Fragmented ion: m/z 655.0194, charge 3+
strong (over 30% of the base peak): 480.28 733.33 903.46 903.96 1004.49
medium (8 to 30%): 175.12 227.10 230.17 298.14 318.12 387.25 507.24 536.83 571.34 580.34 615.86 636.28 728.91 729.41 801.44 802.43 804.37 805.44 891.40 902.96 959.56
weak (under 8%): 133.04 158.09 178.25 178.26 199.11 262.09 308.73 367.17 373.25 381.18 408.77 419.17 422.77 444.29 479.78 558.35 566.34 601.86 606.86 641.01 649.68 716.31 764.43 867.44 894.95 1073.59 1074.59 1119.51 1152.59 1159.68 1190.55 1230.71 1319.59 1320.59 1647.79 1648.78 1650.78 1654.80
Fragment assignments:
- 133.04: Imm-C(cam)
- 158.09: y1-NH3
- 175.12: y1
- 199.11: internal PE-CO
- 227.10: internal PE
- 230.17: whole tag
- 262.09: internal TC[+57.0215]
- 298.14: internal APE
- 318.12: y2-NH3
- 367.17: y6^2
- 387.25: b3^2
- 419.17: y3-NH3
- 422.77: b4^2
- 480.28: b5^2
- 507.24: y4
- 536.83: b6^2
- 558.35: internal K[+229.1629]EA
- 571.34: b7-H2O^2
- 580.34: b7^2
- 606.86: b8-H2O^2
- 615.86: b8^2
- 636.28: y5
- 716.31: y6-NH3
- 728.91: b10^2
- 729.41: b10^2 13C
- 733.33: y6
- 764.43: b11^2
- 804.37: y7
- 891.40: y8
- 959.56: b5
- 1004.49: y9
- 1119.51: y10
- 1159.68: b7
- 1190.55: y11
- 1230.71: b8
- 1319.59: y12
- 1320.59: y12 13C
Candidate sequences:
1) [+229.1629]-GK[+229.1629]EADISAPEATC[+57.0215]R [99%]
Modifications: a TMT 6/10/11-plex tag on the N-terminus, a TMT 6/10/11-plex tag on K2 and carbamidomethylation on C13; Precursor error: +6.0 ppm; Backbone bonds with an ion: 11 of 13; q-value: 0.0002; Protein match: Acetate kinase (ackA, B8FRT2); Protein positions: 363-376; Neutral mass: 1962.036 Da

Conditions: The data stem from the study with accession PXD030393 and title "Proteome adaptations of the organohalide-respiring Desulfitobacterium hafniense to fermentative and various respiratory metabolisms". The specimen is from Desulfitobacterium hafniense DCB-2. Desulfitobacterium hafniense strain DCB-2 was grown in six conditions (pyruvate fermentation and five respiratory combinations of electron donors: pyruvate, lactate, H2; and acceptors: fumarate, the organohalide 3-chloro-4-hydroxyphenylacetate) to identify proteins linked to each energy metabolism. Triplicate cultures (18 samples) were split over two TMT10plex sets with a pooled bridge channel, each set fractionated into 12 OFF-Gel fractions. Experimental condition: strain: DCB-2; material: cells; extract: OFF-Gel peptide fraction; fraction: 02. Enzyme used for proteolysis: trypsin. Instrument: Orbitrap Fusion Lumos (fragmentation by HCD).